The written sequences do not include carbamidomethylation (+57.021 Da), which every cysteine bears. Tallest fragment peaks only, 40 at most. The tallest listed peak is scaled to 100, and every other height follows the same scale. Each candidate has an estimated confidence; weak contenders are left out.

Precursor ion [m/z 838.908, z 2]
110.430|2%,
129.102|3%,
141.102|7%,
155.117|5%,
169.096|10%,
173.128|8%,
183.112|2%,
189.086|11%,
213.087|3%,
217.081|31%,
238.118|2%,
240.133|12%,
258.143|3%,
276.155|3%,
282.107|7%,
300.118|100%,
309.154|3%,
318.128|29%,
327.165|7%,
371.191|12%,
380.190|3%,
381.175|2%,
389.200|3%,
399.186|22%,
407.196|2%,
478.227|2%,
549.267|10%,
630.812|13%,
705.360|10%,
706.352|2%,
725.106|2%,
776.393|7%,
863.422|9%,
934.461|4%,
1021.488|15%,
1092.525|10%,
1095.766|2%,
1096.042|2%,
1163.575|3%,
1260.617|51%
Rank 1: SETVPAASASAGVAAMEK
How sure: confident
Alternative assignments: none close
PTMs: none
Molecular formula: C69H117N19O27S
Calculated monoisotopic mass: 1675.8087 Da
Protein match: Histone H1t (H1-6, P22492)
Precursor neutral mass: 1675.801 Da
Residues whose order the peaks leave open: S1-E2, G12-V13, E17-K18
Fragment ions: 300.118 b3-H2O, 1260.617 y14, 217.081 b2, 318.128 b3, 399.186 b4-H2O, 1021.488 y11, 630.812 y14 2+, 240.133 int. PAA, 189.086 a2, 1092.525 y12, 549.267 y5, 169.096 int. PA, 705.360 y7, 863.422 y9, 776.393 y8, 327.165 int. PAAS, 141.102 int. PA-CO, 934.461 y10, 1163.575 y13, 129.102 y1-H2O, 276.155 y2, 258.143 y2-H2O, 478.227 y4, 407.196 y3

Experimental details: The biological source of the sample is Homo sapiens. The digestion used trypsin. Fragmentation technique: HCD.